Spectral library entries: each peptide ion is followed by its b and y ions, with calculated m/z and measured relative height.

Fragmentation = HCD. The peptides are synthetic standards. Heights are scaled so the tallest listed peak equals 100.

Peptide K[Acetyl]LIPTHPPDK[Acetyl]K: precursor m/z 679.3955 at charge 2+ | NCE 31
147.113/12 y1;284.197/82 b2;317.218/20 y2;397.281/31 b3;481.259/10 y8 2+;529.298/5 y4;537.801/9 y9 2+;626.351/70 y5
732.440/3 b6;763.410/8 y6;961.510/100 y8;1041.573/12 b9;1074.594/35 y9;1187.678/3 y10

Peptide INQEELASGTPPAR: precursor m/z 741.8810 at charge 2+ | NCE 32
175.119/9 y1;228.134/22 b2;246.156/2 y2;343.209/9 y3;356.193/16 b3;440.262/100 y4;485.235/10 b4;541.309/11 y5
598.331/42 y6;614.278/13 b5;685.363/90 y7;727.362/3 b6;756.400/99 y8;798.399/3 b7;869.484/59 y9;998.527/50 y10
1127.569/39 y11;1237.606/3 b12;1255.628/14 y12;1369.671/3 y13

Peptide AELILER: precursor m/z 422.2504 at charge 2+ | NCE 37
175.119/90 y1;201.087/97 b2;304.162/22 y2;314.171/11 b3;417.246/100 y3;530.330/87 y4;643.414/95 y5;772.456/7 y6